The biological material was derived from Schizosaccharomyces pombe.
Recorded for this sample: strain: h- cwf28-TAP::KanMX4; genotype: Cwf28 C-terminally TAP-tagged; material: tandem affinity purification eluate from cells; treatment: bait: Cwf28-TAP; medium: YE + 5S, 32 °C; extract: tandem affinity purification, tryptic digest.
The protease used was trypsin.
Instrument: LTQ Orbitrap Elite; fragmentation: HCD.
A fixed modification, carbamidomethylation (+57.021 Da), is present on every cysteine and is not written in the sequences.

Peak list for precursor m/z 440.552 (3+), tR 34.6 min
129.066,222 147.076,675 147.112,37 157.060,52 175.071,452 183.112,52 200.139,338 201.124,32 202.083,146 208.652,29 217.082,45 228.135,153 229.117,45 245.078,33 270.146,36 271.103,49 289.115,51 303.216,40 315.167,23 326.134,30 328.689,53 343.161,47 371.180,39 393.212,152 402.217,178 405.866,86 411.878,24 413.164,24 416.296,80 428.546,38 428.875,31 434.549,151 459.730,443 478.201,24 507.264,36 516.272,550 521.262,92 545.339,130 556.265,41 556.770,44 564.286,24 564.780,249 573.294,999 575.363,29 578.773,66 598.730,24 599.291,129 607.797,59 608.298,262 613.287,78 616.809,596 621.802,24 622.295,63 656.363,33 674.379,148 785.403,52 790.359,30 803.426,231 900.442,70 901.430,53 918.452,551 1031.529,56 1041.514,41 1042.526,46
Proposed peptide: SSNLDEEELRK (confidence 99%)
Modified residues: none
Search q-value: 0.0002
From protein: Pre-mRNA-splicing factor cwf26 (cwf26, O94417)
Organism: Schizosaccharomyces pombe
Neutral mass: 1318.634 Da
Stretches of unproven order: none
Peak labels:
129.066,222(?) 147.076,675(a2) 147.112,37(y1) 157.060,52(b2-H2O) 175.071,452(b2) 183.112,52(?) 200.139,338(y3-NH3^2) 201.124,32(internal LD-CO) 202.083,146(internal SN) 208.652,29(y3^2) 217.082,45(internal DE-CO) 228.135,153(internal NL) 229.117,45(internal LD) 245.078,33(internal DE) 270.146,36(?) 271.103,49(b3-H2O) 289.115,51(b3) 303.216,40(y2) 315.167,23(internal SNL) 326.134,30(?) 328.689,53(y5-H2O^2) 343.161,47(internal NLD) 371.180,39(?) 393.212,152(y6-H2O^2) 402.217,178(y6^2) 405.866,86(?) 411.878,24(?) 413.164,24(?) 416.296,80(y3) 428.546,38(?) 428.875,31(?) 434.549,151(prec-H2O^3) 459.730,443(y7^2) 478.201,24(?) 507.264,36(y8-H2O^2) 516.272,550(y8^2) 521.262,92(?) 545.339,130(y4) 556.265,41(?) 556.770,44(?) 564.286,24(y9-H2O^2) 564.780,249(y9-NH3^2) 573.294,999(y9^2) 575.363,29(?) 578.773,66(?) 598.730,24(?) 599.291,129(?) 607.797,59(y10-H2O^2) 608.298,262(y10-NH3^2) 613.287,78(?) 616.809,596(y10^2) 621.802,24(?) 622.295,63(?) 656.363,33(?) 674.379,148(y5) 785.403,52(?) 790.359,30(?) 803.426,231(y6) 900.442,70(y7-H2O) 901.430,53(y7-NH3) 918.452,551(y7) 1031.529,56(y8) 1041.514,41(?) 1042.526,46(?)